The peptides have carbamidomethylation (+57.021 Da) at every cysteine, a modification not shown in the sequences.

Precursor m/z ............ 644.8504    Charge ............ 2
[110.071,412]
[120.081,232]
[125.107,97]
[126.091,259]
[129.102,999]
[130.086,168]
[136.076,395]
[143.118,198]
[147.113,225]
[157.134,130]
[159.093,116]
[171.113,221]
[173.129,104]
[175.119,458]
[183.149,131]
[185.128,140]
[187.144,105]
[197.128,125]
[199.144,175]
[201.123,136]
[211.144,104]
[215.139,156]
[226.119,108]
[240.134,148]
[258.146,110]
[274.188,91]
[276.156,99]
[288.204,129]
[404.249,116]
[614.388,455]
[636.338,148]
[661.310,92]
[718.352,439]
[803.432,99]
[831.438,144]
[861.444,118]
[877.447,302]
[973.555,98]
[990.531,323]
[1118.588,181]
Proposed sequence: (+42.01)-KQITMEELVR
Reliability: 0.85
Runners-up: -
Share of listed intensity explained: 23%
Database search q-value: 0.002
From protein: Plectin (PLEC, Q15149)
Location: 4027-4036
Order taken from the database: T4-L8
Assignments: 175.12 = y_1; 274.19 = y_2; 877.45 = y_7; 990.53 = y_8; 1118.59 = y_9; 171.11 = b_1; 143.12 = a_1; 636.34 = prec-NH3 2+

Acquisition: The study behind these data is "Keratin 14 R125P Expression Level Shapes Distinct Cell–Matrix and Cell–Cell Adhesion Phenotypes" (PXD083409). Source organism: Homo sapiens. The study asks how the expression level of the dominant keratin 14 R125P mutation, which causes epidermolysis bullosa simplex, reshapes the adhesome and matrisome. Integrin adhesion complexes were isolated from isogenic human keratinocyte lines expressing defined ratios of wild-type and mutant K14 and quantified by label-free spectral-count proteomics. Sample details: material: integrin adhesion complexes from keratinocytes; time: 72 h culture; extract: DTBP-crosslinked integrin adhesion complex isolation, in-gel trypsin digestion. Digest: trypsin. What were the spectra measured on? Q Exactive HF.